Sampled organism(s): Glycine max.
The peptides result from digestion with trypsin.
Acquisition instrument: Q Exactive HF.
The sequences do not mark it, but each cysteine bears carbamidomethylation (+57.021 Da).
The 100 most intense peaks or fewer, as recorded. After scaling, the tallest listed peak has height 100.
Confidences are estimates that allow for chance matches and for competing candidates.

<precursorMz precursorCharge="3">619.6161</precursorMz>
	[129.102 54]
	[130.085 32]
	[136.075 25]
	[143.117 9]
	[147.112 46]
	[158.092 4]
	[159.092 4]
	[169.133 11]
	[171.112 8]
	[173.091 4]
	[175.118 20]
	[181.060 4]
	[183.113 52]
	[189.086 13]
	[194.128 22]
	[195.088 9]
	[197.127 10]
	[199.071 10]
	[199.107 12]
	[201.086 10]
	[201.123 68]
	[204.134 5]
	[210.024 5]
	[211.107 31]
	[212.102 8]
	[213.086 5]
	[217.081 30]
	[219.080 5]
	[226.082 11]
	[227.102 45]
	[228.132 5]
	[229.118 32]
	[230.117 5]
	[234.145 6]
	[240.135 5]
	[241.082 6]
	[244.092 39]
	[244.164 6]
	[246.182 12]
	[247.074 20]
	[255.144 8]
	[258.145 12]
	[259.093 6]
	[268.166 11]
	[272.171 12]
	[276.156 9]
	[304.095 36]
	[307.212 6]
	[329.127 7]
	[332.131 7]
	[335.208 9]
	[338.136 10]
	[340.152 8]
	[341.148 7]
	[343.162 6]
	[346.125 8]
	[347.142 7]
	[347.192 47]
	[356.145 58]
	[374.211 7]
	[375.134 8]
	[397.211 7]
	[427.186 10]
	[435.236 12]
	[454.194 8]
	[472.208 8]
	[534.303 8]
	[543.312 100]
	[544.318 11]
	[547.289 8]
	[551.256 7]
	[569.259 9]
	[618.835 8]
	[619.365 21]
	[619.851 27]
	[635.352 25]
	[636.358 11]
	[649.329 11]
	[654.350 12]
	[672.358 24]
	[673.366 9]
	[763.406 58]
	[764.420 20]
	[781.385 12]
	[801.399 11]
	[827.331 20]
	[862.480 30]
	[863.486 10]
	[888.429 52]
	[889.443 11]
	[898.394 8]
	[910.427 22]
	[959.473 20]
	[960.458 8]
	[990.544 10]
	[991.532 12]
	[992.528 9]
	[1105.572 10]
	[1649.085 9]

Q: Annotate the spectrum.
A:
* 147.11 = y1 +K
* 276.16 = y2 +E
* 347.19 = y3 +A
* 543.31 = y5 +PV
* 672.36 = y6 +E
* 801.40 = y7 +E
* 888.43 = y8 +S
* 959.47 = y9 +A
* 229.12 = b2 +EV
* 472.21 = b4 +EN
* 569.26 = b5 +P
* 827.33 = b7 +EE
* 898.39 = b8 +A
* 129.10 = y1-H2O
* 130.09 = y1-NH3
* 258.15 = y2-H2O
* 654.35 = y6-H2O
* 211.11 = b2-H2O
* 340.15 = b3-H2O
* 454.19 = b4-H2O
* 551.26 = b5-H2O
* 201.12 = a2
* 268.17 = internal-PVA
* 338.14 = internal-PEE-H2O
* 341.15 = internal-ENP
* 343.16 = internal-VEN
* 346.13 = internal-SEE
* 356.15 = internal-PEE
* 397.21 = internal-EPVA
* 544.32 = y5 M+1
* 673.37 = y6 M+1

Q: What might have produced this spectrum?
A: EVENPEEAASEEPVAEK, 0.99
Likely interfering peptide: MDGAVQTVYPR, 2+, precursor 618.81. Ions: y1 175.12, b2 247.07, y2 272.17, b3 304.10, b4 375.13, y3 435.24, y4 534.30, y5 635.35, y6 763.41, y7 862.48